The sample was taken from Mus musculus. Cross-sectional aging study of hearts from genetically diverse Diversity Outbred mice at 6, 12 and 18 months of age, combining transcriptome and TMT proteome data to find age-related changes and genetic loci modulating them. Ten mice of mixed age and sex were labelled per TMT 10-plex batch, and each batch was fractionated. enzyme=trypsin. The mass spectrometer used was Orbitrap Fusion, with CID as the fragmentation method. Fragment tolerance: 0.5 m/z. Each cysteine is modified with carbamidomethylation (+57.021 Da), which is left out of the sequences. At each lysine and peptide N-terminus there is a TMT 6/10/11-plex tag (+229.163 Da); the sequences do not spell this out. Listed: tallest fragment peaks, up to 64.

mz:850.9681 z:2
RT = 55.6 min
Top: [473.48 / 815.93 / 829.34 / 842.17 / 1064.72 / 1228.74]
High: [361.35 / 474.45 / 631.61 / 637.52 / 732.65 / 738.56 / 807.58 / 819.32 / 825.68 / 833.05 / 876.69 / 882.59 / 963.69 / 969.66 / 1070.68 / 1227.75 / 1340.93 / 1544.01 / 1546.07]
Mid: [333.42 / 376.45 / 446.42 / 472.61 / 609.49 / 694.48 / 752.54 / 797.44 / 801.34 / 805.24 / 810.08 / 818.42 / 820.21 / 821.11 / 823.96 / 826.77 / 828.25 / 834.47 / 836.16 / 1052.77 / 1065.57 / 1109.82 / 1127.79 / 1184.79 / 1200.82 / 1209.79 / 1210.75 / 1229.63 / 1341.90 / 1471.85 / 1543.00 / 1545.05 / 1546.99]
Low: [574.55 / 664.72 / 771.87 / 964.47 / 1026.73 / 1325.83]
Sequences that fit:
* MLYTSGSTGTPK [99%]
Calculated mass: 1699.9221 Da
Matched intensity: 62%
Protein: Acetyl-coenzyme A synthetase 2-like, mitochondrial (Acss1, Q99NB1)
Protein positions: 284-295
Neutral mass: 1699.922 Da
Cleavage: one end was not made by the enzyme
Fragment ions: {"376.45": "y1 +K", "473.48": "y2 +P", "574.55": "y3 +T", "631.61": "y4 +G", "732.65": "y5 +T", "876.69": "y7 +GS", "963.69": "y8 +S", "1064.72": "y9 +T", "1227.75": "y10 +Y", "1340.93": "y11 +L", "361.35": "b1 +M", "637.52": "b3 +LY", "738.56": "b4 +T", "825.68": "b5 +S", "882.59": "b6 +G", "969.66": "b7 +S", "1070.68": "b8 +T", "1127.79": "b9 +G", "1228.74": "b10 +T", "1325.83": "b11 +P", "1209.79": "y10-H2O", "807.58": "b5-H2O", "1052.77": "b8-H2O", "1109.82": "b9-H2O", "333.42": "a1", "446.42": "a2", "609.49": "a3", "1210.75": "b10-H2O or y10-NH3", "842.17": "precursor-H2O^2", "826.77": "b5 isotope", "1065.57": "y9 isotope", "1229.63": "b10 isotope", "1341.90": "y11 isotope"}